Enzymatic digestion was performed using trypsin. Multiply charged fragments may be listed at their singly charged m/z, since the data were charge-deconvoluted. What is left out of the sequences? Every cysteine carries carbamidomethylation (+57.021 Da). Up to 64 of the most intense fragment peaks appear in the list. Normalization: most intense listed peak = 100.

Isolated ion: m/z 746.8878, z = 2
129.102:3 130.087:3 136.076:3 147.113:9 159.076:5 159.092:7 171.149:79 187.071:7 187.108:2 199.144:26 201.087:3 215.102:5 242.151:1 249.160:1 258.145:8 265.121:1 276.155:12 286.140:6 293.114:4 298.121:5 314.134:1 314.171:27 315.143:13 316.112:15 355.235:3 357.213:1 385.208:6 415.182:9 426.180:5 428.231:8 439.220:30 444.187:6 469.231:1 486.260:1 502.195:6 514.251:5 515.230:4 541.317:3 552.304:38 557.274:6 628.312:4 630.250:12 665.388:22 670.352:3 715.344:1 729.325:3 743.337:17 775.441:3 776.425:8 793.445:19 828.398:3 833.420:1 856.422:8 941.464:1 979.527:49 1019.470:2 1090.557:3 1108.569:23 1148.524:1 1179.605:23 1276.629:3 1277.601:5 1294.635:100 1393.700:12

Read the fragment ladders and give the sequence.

For the precursor at m/z 746.8878 in charge state 2+, the neutral mass is 1491.761 Da.

y ladder, read from the C-terminal end, beginning with water plus a proton (19.018):
y1 147.113: +128.095 = K
y2 276.155: +129.042 = E
y3 439.220: +163.065 = Y
y4 552.304: +113.084 = L/I
y5 665.388: +113.084 = L/I
y6 793.445: +128.057 = Q
y7 979.527: +186.082 = W
y8 1108.569: +129.042 = E
y9 1179.605: +71.036 = A
y10 1294.635: +115.030 = D
y11 1393.700: +99.065 = V
Remainder from the last y ion to MH+: 99.07 = V

b series, reading in from the N-terminus, initial value a proton (1.007):
b2 199.144: +198.137 = perhaps V + V
b3 314.171: +115.027 = D
b4 385.208: +71.037 = A
b5 514.251: +129.043 = E

The spectrum is assigned to VVDAEWQILYEK, calculated mass 1491.761 Da. The mass differences alone cannot distinguish L from I.

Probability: 0.99
Assignments:
y10+	1294.635
a2+	171.149
y7+	979.527
y4+	552.304
y3+	439.220
b3+	314.171
b2+	199.144
y8+	1108.569
y9+	1179.605
y5+	665.388
y6+	793.445
DAE internal	316.112
WQ internal	315.143
y11+	1393.700
y2+	276.155
y1+	147.113
VDAE internal	415.182
y6-NH3+	776.425
y2-H2O+	258.145
WQI internal	428.231
DA internal	187.071
Imm-W	159.092
DAEW internal	502.195
VDA internal	286.140
EWQ internal	444.187
b4+	385.208
EWQI internal	557.274
DA-CO internal	159.076
VD internal	215.102
y10-NH3+	1277.601
b5+	514.251
EWQ-H2O internal	426.180
YE internal	293.114
y10-H2O+	1276.629
y1-H2O+	129.102
WQIL internal	541.317
y6-H2O+	775.441
QIL internal	355.235
AE internal	201.087
y1-NH3+	130.087
Imm-Y	136.076
y8-H2O+	1090.557
VD-CO internal	187.108
QI internal	242.151
YE-CO internal	265.121
a5+	486.260
a4+	357.213